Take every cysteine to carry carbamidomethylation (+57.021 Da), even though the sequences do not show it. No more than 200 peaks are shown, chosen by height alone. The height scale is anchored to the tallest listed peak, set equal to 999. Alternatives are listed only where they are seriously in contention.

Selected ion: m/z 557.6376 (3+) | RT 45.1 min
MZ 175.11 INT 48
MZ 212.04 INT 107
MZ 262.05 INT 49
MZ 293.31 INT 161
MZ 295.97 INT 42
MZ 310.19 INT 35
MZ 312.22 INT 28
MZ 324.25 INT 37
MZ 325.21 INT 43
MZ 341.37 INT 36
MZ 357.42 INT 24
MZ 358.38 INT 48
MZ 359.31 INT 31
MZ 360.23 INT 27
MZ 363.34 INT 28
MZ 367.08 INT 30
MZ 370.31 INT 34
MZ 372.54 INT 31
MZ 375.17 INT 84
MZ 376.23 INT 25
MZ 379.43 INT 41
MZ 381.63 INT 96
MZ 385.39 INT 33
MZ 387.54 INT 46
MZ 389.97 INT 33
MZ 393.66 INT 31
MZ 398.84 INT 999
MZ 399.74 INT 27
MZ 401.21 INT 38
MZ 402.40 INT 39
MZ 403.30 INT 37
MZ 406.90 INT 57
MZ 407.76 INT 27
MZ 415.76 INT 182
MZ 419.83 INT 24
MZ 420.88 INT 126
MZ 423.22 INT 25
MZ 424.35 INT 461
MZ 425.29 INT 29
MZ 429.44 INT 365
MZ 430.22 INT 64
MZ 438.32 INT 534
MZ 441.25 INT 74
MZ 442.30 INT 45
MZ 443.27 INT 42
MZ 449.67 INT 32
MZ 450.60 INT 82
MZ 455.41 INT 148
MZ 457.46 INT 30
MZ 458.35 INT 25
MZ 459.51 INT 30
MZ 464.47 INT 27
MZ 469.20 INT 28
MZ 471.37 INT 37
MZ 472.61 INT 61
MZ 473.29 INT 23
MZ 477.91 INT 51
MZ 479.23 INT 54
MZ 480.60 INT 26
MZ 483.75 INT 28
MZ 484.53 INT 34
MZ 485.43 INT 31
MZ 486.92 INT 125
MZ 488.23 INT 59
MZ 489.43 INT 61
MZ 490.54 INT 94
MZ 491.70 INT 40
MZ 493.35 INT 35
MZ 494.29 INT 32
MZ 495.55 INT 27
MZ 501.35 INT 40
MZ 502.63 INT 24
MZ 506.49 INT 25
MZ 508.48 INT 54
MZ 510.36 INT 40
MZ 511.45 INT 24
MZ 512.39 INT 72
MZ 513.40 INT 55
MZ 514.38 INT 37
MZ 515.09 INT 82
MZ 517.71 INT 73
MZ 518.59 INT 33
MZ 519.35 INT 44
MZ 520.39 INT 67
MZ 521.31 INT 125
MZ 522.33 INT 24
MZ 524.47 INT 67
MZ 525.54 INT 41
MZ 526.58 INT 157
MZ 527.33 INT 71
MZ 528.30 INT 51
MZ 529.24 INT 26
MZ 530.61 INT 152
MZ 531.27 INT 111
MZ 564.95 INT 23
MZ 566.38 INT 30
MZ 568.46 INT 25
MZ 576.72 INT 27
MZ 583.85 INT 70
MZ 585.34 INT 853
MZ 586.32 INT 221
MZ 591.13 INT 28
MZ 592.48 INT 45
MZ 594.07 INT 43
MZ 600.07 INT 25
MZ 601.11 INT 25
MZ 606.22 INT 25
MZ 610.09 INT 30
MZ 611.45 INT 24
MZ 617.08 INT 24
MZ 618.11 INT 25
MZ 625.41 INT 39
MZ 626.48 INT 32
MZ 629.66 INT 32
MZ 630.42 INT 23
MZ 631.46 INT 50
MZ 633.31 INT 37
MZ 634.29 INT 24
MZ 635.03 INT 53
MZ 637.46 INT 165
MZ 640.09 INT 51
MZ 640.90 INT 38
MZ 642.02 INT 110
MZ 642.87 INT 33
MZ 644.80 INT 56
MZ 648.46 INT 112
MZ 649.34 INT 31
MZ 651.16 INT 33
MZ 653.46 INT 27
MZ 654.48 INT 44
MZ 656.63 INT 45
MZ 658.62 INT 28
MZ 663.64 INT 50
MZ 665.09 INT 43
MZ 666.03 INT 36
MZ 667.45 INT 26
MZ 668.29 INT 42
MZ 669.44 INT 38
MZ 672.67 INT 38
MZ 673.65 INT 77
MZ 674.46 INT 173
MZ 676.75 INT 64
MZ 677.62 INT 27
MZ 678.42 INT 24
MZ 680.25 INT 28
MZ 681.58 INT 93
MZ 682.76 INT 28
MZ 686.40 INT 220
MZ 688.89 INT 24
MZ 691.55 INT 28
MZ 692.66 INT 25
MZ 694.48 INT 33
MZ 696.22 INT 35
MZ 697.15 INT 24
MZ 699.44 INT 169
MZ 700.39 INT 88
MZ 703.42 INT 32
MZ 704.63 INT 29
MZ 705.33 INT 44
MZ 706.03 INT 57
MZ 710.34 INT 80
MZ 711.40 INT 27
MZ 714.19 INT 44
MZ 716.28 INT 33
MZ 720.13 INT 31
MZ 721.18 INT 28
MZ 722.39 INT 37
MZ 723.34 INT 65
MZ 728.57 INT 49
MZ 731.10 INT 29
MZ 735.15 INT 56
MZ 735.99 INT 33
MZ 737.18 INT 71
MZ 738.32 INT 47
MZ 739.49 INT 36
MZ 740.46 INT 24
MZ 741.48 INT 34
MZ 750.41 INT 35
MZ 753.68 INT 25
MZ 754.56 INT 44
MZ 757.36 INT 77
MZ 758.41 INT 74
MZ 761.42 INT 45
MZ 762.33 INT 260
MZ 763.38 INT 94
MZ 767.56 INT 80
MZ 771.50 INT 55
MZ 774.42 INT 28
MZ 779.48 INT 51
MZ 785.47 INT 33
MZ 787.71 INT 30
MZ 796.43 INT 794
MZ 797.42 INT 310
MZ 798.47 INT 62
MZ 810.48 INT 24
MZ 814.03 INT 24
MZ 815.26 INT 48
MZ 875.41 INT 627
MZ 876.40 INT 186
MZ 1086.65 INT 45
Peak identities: 175.11 (y(1) +R); 375.17 (y(3) +LS); 585.34 (y(5) +PL); 293.31 (y(5)++); 699.44 (y(6) +N); 796.43 (y(7) +P); 398.84 (y(7)++); 455.41 (y(8)++ +L); 681.58 (y(13)++); 762.33 (b(8)); 381.63 (b(8)++); 875.41 (b(9) +L); 438.32 (b(9)++); 486.92 (b(10)++ +P); 429.44 (b(9)-H2O++); 376.23 (y(3) M+1); 586.32 (y(5) M+1); 700.39 (y(6) M+1); 763.38 (b(8) M+1); 797.42 (y(7) M+1); 876.40 (b(9) M+1)
Interpretation: ATHPPSGNLPNPLLSR (prob. 99%)
Monoisotopic mass: 1669.8900 Da; Precursor error: +0.6 ppm; Backbone bonds with an ion: 7 of 15; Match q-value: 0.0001; From protein: Voltage-dependent L-type calcium channel subunit beta-2 (Cacnb2, Q8CC27); Residues: 460-475; Order not fixed by the main ion series: A1-H3, P4-N8, P12-L13, L14-S15

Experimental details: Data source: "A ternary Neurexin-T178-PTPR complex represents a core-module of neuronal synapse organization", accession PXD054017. Species in the dataset: Mus musculus and Rattus norvegicus. Recorded for this sample: material: brain membrane fraction; genotype: NRX3 knockout; treatment: affinity purification with anti-NRX3; method: Orbitrap Elite, CID top10. Cleavage enzyme: trypsin. These are CID spectra. Fragment tolerance: 0.5 m/z.